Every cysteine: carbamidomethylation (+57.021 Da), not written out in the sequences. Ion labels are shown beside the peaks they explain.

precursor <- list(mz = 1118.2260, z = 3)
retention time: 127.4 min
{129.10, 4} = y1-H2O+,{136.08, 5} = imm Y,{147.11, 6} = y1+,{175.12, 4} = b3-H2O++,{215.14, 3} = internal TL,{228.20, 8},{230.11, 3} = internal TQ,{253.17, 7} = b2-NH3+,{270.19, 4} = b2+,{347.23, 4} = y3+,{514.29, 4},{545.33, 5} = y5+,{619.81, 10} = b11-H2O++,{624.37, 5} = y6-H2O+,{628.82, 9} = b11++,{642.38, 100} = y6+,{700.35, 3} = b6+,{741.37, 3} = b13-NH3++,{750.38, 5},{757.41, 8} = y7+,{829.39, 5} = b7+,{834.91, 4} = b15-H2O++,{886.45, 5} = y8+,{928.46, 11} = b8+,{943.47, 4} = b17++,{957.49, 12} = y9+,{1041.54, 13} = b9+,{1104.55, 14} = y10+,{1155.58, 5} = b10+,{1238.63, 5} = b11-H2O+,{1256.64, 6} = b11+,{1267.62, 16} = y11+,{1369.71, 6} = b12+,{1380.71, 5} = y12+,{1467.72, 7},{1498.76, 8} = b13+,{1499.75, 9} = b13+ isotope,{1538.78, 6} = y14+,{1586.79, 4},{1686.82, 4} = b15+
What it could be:
* LRPSMDEVLNTLESTQASLYFAEDPPTSLK, 0.99
Modified residues: none; Theoretical neutral mass: 3351.6544 Da; Share of listed intensity explained: 92%; Bonds covered: 22 of 29; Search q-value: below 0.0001; From protein: Interleukin-1 receptor-associated kinase 3 (IRAK3, Q9Y616); Protein's organism: Homo sapiens; Residues the ladder does not order: L1-R2, P3-D6, S14-T15, P26-T27, S28-L29

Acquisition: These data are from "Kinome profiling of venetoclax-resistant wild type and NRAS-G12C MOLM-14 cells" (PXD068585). The sample material stems from Homo sapiens. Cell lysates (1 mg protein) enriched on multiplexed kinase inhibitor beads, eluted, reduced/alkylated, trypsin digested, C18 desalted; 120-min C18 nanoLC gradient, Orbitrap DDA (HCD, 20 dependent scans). The proteins were cleaved with trypsin. Spectra were recorded on Q Exactive HF using HCD fragmentation.